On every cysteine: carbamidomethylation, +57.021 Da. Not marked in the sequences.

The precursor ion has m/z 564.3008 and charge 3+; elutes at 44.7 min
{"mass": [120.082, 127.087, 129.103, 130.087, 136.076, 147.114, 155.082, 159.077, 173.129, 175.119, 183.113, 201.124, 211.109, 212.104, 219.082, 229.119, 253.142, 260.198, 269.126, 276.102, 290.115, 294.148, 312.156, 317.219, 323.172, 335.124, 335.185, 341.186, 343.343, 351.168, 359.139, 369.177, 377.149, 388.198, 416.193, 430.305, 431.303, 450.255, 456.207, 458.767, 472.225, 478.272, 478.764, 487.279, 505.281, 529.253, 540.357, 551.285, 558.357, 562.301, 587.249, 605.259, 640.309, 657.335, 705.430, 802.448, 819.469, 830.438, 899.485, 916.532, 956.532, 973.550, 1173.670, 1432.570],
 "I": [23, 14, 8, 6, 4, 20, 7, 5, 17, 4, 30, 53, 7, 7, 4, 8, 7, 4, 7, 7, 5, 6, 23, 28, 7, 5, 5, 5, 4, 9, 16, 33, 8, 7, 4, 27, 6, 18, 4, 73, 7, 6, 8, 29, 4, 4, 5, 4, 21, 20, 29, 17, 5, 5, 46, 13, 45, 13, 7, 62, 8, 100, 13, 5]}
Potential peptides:
#1 EVTGMSIGPNFQLGLK, 99%
Modifications: none; Molecular formula: C75H123N19O23S; Share of listed intensity explained: 79%; Source protein: Calponin-3 (CNN3, Q15417); Position in protein: 38-53; Precursor neutral mass: 1689.881 Da
Ions assigned: 120.082 [immonium F] | 127.087 [internal GP-CO] | 129.103 [y1-H2O] | 130.087 [y1-NH3] | 147.114 [y1] | 155.082 [internal GP] | 159.077 [internal TG] | 201.124 [a2] | 211.109 [b2-H2O] | 212.104 [internal PN] | 219.082 [internal MS] | 229.119 [b2] | 260.198 [y2] | 269.126 [internal GPN] | 276.102 [internal GMS] | 290.115 [internal TGM] | 312.156 [b3-H2O] | 317.219 [y3] | 369.177 [b4-H2O] | 377.149 [internal TGMS] | 416.193 [internal GPNF] | 430.305 [y4] | 450.255 [y8-NH3++] | 458.767 [y8++] | 478.764 [y9-NH3++] | 487.279 [y9++] | 558.357 [y5] | 587.249 [b6-H2O] | 605.259 [b6] | 657.335 [internal PNFQLG] | 705.430 [y6] | 802.448 [y7-NH3] | 819.469 [y7] | 916.532 [y8] | 956.532 [y9-NH3] | 973.550 [y9] | 1173.670 [y11]

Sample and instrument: The specimen is from Homo sapiens. The data were collected using HCD fragmentation.